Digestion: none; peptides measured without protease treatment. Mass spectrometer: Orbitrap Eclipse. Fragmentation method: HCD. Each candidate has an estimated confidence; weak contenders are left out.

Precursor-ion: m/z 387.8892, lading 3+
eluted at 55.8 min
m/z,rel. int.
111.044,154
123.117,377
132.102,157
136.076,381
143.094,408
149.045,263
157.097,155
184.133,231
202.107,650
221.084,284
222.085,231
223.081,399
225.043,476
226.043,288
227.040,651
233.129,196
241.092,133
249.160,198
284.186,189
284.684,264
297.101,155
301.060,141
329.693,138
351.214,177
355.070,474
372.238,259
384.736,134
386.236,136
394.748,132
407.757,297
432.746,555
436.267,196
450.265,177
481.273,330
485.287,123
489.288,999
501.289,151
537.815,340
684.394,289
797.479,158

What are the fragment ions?
132.10 y1+ +L, 351.21 y5++, 407.76 y6++ +L, 489.29 y7++ +Y, 537.82 y8++ +P, 684.39 y5-NH3+, 797.48 y6-NH3+, 157.10 a2+, 136.08 imm. Y

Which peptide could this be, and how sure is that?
{"SPYLWRRAL": "near certain, 99%"}

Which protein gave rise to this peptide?
Neuropeptide W (NPW, Q8N729), residues 58 to 66.

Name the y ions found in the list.
y1, y5, y6, y7 and y8.

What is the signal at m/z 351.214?
The peak at m/z 351.214 belongs to y5++, i.e. the last 5 residues (WRRAL), charge 2+.

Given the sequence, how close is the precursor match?
+0.3 ppm, based on a calculated m/z of 387.8891.